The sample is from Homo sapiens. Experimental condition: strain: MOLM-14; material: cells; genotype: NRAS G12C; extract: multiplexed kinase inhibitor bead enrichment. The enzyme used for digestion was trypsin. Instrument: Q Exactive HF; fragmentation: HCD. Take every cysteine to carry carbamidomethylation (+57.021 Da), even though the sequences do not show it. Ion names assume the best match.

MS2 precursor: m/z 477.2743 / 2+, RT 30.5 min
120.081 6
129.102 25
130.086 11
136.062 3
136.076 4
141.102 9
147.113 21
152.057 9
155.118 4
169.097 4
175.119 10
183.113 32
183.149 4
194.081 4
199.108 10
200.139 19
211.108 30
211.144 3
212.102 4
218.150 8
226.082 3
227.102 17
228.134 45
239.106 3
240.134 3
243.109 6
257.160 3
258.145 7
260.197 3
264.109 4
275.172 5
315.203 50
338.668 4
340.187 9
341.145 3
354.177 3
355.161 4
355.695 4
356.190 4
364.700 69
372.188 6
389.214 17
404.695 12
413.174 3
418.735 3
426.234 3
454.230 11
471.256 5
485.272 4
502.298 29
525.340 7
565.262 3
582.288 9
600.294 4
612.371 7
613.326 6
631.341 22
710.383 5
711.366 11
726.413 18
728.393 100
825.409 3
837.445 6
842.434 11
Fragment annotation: y1-18 (129.102) | y1-17 (130.086) | y1 (147.113) | a2 (200.139) | b2-17 (211.108) | y2 (218.150) | b2 (228.134) | y3 (315.203) | y8-18^2 (418.735) | y5 (525.340) | y6 (612.371) | y7 (726.413) | y8-17 (837.445)
ID: VQNSPIPAK [near certain]
Chemical formula: C42H72N12O13; Matched intensity: 32%; Backbone bonds with an ion: 6 of 8; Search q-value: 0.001; Protein match: AP2-associated protein kinase 1 (AAK1, Q2M2I8); Location: 324-332; Protein's organism: Homo sapiens; Measured neutral mass: 952.534 Da; Cleavage: one end was not made by the enzyme; Order not shown by the fragments: V1-Q2, P5-I6